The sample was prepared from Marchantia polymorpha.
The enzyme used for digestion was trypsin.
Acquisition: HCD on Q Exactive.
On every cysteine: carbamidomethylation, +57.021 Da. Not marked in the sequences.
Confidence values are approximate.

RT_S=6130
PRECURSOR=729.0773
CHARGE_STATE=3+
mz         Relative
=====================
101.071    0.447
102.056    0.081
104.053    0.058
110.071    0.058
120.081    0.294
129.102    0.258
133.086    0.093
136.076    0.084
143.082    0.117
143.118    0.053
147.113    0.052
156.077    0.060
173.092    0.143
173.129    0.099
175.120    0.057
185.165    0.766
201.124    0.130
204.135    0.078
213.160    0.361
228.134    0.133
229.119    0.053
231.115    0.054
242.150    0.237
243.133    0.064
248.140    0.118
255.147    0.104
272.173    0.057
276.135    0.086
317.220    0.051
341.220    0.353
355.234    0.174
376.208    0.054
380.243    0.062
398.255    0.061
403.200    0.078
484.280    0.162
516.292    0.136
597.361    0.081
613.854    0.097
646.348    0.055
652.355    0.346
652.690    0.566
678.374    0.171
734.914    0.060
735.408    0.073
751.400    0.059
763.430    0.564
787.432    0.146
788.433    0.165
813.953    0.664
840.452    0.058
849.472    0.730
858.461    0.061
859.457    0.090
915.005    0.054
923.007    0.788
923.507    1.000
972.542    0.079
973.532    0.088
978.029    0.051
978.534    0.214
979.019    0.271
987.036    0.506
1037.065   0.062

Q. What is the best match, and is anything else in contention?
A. LVQFATGIENIRDVIPFPR
Confidence: 0.99

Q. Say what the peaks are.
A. imm(Q) = 101.071 | imm(E) = 102.056 | imm(F) = 120.081 | int. AT = 173.092 | y1 = 175.120 | a2 = 185.165 | b2 = 213.160 | int. VQ = 228.134 | int. IE = 243.133 | int. QF-CO = 248.140 | y2-NH3 = 255.147 | y2 = 272.173 | int. QF = 276.135 | b3 = 341.220 | y4 = 516.292 | y10^2 = 613.854 | y11^2 = 678.374 | y12^2 = 734.914 | y13^2 = 763.430 | y14^2 = 813.953 | y15^2 = 849.472 | y16^2 = 923.007 | y16^2+i = 923.507 | y17-H2O^2 = 978.029 | y17-NH3^2 = 978.534 | y17^2 = 987.036

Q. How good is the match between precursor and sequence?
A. The theoretical value, m/z 729.0758, yields a relative error of +2.1 ppm.

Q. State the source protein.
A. asparagine--tRNA ligase (Mp_6g15140, A0AAF6BS79), residues 611 to 629.